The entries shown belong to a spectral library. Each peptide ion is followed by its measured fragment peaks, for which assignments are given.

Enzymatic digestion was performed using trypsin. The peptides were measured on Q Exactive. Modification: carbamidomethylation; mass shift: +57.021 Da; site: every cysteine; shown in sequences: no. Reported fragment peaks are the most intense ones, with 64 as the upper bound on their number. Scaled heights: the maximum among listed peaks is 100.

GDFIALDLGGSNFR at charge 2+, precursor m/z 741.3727
157.133 <4> (internal IA-CO)
162.902 <3>
169.060 <3>
175.119 <12> (y_1)
183.113 <4>
185.129 <5> (internal IA)
188.143 <3>
201.062 <3>
201.123 <7>
213.087 <4>
217.134 <24>
219.150 <31>
224.102 <4>
233.165 <19> (internal FI-CO)
235.107 <4> (internal DF-CO)
242.113 <6>
244.093 <4>
245.130 <5>
247.144 <22>
253.095 <3>
261.159 <4> (internal FI)
262.118 <3> (internal NF)
263.103 <6> (internal DF)
287.149 <3>
299.063 <4>
300.154 <3> (internal ALD)
302.149 <4>
305.159 <4> (y_2-NH3)
312.154 <3>
315.177 <3>
320.124 <21> (b_3)
322.189 <4> (y_2)
327.129 <3>
346.141 <5>
357.176 <4>
363.164 <6>
376.184 <5> (internal DFI)
387.202 <3>
388.189 <4>
391.161 <4>
401.010 <3>
410.172 <23>
504.242 <5> (b_5)
509.239 <7>
512.466 <4>
563.453 <4>
580.283 <7> (y_5)
620.279 <5> (y_6-NH3)
629.240 <4>
637.309 <42> (y_6)
649.301 <5>
750.388 <100> (y_7)
771.926 <5>
795.379 <26>
814.416 <7>
865.416 <47> (y_8)
908.470 <7>
961.485 <8>
978.501 <34> (y_9)
1049.537 <54> (y_10)
1093.532 <24>
1094.553 <11>
1240.606 <14>
1477.718 <7>
Assignment confidence: secure, 99%